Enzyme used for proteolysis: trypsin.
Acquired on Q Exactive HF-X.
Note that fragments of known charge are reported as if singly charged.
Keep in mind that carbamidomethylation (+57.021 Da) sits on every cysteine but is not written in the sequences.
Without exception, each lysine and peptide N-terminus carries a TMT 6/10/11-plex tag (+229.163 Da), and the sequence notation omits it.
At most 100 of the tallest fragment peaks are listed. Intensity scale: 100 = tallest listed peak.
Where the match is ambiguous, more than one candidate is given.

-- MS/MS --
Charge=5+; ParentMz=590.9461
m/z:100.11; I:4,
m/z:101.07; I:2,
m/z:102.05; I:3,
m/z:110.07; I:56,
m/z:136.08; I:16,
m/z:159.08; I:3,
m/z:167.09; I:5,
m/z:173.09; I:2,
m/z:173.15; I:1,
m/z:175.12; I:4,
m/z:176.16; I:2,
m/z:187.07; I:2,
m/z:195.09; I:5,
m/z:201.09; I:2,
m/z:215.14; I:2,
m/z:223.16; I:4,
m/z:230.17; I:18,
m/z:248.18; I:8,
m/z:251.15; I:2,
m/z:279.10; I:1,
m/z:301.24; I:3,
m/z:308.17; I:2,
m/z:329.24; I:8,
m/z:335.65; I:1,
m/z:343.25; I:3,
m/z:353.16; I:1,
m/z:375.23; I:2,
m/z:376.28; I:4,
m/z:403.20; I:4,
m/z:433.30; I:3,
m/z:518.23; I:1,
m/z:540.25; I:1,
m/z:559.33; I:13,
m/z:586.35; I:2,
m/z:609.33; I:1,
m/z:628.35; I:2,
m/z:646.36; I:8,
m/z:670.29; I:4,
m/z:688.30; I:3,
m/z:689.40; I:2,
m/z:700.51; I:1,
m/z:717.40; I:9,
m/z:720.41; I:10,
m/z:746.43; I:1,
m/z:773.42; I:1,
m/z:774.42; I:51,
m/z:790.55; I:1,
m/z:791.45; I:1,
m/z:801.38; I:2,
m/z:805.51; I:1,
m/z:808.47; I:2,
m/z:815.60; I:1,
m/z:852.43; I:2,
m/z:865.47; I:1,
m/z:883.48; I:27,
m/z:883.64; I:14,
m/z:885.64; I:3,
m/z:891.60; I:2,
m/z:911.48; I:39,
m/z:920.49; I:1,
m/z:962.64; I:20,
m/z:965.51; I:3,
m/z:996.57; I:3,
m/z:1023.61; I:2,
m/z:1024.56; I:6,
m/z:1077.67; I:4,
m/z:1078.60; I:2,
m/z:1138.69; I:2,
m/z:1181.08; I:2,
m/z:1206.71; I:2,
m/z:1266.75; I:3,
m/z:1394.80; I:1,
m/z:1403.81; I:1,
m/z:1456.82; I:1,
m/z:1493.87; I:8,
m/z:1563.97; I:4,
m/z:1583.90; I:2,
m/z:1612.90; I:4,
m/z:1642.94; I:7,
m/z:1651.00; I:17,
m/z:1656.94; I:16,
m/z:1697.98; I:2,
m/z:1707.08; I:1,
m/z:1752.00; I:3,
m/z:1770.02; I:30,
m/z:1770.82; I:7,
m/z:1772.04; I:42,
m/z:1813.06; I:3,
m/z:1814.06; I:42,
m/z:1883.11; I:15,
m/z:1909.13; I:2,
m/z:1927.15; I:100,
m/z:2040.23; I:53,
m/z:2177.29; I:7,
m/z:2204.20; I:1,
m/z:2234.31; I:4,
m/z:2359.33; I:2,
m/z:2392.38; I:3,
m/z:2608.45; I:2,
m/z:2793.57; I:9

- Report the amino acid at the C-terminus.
  Lysine, K.

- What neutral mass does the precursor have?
  The neutral mass is 2949.694 Da, from (m/z − 1.00728) × 5.

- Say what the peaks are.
  376.28 -> y1, 433.30 -> y2, 790.55 -> y3, 891.60 -> y4, 962.64 -> y5, 1077.67 -> y6, 1206.71 -> y7, 1563.97 -> y8, 1651.00 -> y9, 1814.06 -> y10, 1927.15 -> y11, 2040.23 -> y12, 2177.29 -> y13, 2234.31 -> y14, 2392.38 -> y16, 2608.45 -> y18, 343.25 -> b1, 559.33 -> b3, 646.36 -> b4, 717.40 -> b5, 774.42 -> b6, 911.48 -> b7, 1024.56 -> b8, 1909.13 -> y11-18, 628.35 -> b4-18, 689.40 -> a5, 746.43 -> a6, 883.48 -> a7, 996.57 -> a8, 159.08 -> int SA, 167.09 -> int GH-28, 173.09 -> int AT, 187.07 -> int DA, 195.09 -> int GH, 223.16 -> int HI-28, 251.15 -> int HI, 308.17 -> int GHI, 353.16 -> int SAGH, 102.05 -> immonium E, 110.07 -> immonium H, 136.08 -> immonium Y, 230.17 -> intact tag

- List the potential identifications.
    ITDSAGHILYSKEDATKGK	0.99

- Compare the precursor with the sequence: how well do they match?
  The error is -0.2 ppm relative to the theoretical m/z of 590.9462.

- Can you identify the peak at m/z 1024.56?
  Ion b8 is the peak at m/z 1024.56: the first 8 residues (ITDSAGHI), charge 1+.